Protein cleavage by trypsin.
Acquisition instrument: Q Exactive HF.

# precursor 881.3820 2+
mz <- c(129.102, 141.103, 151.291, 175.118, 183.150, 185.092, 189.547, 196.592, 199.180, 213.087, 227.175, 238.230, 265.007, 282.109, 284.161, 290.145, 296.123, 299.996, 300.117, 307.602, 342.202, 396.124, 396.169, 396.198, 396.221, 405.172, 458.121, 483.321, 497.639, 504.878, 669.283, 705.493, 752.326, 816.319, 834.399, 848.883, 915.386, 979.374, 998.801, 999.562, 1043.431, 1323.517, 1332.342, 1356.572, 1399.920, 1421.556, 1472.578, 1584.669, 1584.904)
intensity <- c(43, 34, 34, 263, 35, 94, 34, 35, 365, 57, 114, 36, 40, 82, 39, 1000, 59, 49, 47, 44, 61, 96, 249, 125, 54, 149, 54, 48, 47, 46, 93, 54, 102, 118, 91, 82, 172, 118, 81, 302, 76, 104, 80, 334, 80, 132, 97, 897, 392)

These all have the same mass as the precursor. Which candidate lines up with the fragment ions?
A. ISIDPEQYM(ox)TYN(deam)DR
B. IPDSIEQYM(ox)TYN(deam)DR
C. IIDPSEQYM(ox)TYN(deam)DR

Answer: C
Matched ions (b and y): 6 for A, 6 for B and 9 for C.

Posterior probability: 99%
Peaks accounted for:
y1: 175.118
a2: 199.180
b2: 227.175
int DPS-H2O: 282.109
y2: 290.145
int DPS: 300.117
b3: 342.202
y3: 405.172
y5: 669.283
y6: 816.319
y7-CH4SO: 915.386
y7: 979.374
y10: 1323.517
y11-CH4SO: 1356.572
y13-CH4SO: 1584.669